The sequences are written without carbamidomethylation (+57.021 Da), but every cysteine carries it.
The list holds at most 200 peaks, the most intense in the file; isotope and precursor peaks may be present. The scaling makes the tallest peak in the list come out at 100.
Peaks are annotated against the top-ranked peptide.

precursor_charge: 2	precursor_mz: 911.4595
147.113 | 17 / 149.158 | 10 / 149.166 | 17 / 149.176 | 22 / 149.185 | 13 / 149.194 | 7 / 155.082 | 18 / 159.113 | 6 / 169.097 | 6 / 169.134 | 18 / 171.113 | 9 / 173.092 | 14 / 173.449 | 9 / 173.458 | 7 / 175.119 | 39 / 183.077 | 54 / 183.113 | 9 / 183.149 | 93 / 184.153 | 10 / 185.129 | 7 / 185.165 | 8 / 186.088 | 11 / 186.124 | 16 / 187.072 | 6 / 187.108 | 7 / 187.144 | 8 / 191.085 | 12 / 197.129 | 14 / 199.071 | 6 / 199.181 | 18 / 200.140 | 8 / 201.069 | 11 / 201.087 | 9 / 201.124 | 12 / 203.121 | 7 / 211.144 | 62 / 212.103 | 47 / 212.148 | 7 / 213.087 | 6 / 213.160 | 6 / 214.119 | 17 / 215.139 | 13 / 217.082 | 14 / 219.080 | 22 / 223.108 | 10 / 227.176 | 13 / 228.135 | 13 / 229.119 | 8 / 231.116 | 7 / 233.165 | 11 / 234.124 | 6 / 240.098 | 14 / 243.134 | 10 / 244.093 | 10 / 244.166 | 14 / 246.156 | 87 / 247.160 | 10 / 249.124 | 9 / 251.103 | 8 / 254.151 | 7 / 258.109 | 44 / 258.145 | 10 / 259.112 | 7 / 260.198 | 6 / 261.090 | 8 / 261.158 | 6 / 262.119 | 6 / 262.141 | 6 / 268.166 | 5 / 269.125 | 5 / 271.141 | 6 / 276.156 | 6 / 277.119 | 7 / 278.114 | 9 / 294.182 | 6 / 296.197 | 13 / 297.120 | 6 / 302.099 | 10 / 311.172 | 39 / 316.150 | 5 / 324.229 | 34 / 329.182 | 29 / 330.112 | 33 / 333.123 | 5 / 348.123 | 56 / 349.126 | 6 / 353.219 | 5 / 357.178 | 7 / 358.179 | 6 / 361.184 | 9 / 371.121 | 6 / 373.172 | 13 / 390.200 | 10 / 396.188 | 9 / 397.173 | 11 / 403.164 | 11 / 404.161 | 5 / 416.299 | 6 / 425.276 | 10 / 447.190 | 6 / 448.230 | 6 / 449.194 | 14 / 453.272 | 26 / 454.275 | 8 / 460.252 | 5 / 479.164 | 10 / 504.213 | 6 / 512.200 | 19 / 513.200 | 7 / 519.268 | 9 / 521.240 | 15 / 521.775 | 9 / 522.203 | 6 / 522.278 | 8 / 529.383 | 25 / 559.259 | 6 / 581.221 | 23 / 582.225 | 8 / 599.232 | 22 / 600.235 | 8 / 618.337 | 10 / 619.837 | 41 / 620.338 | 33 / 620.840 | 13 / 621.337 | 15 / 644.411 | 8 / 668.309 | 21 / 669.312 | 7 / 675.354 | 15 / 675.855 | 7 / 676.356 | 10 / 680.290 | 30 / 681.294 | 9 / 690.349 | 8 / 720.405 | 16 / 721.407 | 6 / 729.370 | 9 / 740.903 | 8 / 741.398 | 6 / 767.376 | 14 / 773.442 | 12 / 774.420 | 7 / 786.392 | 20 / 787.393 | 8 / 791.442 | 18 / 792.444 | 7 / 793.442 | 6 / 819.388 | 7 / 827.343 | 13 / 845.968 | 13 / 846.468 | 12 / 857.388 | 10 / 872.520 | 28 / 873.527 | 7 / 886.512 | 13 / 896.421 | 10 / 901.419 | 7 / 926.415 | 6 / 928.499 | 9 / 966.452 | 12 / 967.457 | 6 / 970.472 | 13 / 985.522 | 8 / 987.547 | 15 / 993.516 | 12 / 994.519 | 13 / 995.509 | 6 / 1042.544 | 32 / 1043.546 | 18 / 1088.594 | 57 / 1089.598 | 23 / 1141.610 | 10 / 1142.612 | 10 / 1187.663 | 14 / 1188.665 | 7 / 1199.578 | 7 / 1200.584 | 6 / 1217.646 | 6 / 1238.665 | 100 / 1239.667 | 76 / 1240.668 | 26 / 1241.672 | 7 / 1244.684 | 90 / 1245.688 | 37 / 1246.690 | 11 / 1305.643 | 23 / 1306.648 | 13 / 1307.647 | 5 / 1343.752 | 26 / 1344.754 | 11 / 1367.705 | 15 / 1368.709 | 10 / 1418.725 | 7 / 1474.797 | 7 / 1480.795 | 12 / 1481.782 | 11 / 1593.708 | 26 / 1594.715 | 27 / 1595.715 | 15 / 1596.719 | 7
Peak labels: 175.119: y1 | 191.085: a2 | 201.069: b2-H2O | 219.080: b2 | 258.145: GVT internal | 316.150: VTD internal | 330.112: b3-H2O | 348.123: b3 | 349.126: b3 isotope | 373.172: GVTD internal | 416.299: y3 | 447.190: SEMV internal | 479.164: b4 | 529.383: y4 | 644.411: y5 | 872.520: y7 | 873.527: y7 isotope | 987.547: y8 | 1088.594: y9 | 1089.598: y9 isotope | 1187.663: y10 | 1188.665: y10 isotope | 1244.684: y11 | 1245.688: y11 isotope | 1246.690: y11 2nd isotope | 1343.752: y12 | 1344.754: y12 isotope | 1474.797: y13
Best hit: MSEMVGVTDVEDIIKR [50%]; MSEMVGVTDVEDLIKR [50%]
These differ only by I and L, which have the same mass.
Neutral mass: 1820.904 Da

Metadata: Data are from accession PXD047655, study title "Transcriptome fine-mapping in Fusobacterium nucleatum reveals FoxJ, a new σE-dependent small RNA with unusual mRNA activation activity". Sampled organism(s): Fusobacterium nucleatum subsp. nucleatum ATCC 23726. The sample: strain: ATCC 23726; material: cells; genome: NZ_CP028109.1. Proteins were digested with trypsin. MS/MS on Orbitrap Fusion, fragmentation by HCD.